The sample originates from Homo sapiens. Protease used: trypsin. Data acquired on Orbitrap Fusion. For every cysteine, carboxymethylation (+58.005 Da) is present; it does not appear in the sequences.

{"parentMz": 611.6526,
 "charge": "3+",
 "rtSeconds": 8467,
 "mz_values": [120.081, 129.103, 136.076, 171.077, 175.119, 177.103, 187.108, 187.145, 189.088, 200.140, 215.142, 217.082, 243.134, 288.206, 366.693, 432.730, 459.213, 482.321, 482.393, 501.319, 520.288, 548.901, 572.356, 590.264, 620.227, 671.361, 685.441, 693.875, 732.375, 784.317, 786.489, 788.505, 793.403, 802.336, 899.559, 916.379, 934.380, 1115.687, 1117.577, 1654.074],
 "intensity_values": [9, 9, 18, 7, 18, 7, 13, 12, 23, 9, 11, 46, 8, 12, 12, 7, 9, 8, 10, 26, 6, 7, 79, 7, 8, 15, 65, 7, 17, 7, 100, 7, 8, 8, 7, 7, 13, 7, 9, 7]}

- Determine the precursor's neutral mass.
  The neutral mass is 1831.936 Da, from (m/z − 1.00728) × 3.

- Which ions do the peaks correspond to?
  y1+ +R at 175.12; y2+ +I at 288.21; y4+ +NV at 501.32; y5+ +A at 572.36; y6+ +L at 685.44; y7+ +T at 786.49; b2+ +SE at 217.08; b4+ +LE at 459.21; b5+ +C at 620.23; b8+ +VTN at 934.38; b7-H2O+ at 802.34; b8-H2O+ at 916.38; a2+ at 189.09; internal-IT-CO at 187.15; internal-IT at 215.14; internal-EL at 243.13

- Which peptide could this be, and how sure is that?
  SELECVTNITLANVIR
Est. probability: 0.99

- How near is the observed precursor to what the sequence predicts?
  Expected m/z 611.6523; deviation +0.5 ppm.